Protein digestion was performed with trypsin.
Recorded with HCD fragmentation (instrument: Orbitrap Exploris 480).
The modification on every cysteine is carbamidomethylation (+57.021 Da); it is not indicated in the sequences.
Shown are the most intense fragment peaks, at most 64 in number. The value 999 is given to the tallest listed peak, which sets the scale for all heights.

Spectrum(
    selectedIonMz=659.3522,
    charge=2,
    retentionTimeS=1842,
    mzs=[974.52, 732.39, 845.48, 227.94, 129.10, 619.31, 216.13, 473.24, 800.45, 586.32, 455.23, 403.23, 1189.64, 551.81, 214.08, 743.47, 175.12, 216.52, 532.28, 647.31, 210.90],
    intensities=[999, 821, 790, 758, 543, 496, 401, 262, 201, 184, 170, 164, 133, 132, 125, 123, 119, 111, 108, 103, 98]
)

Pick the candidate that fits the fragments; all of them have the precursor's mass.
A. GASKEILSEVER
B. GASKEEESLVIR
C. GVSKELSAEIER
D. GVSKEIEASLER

A, GASKEILSEVER. Looking at matched b and y ions, we get 11 for A, 6 for B, 1 for C and 1 for D.

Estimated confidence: good
Ion assignments:
m/z 175.12: y1 +R
m/z 403.23: y3 +VE
m/z 532.28: y4 +E
m/z 619.31: y5 +S
m/z 732.39: y6 +L
m/z 845.48: y7 +I
m/z 974.52: y8 +E
m/z 551.81: y9 2+ +K
m/z 1189.64: y10 +S
m/z 473.24: b5
m/z 586.32: b6 +I
m/z 455.23: b5-H2O
m/z 216.13: internal SK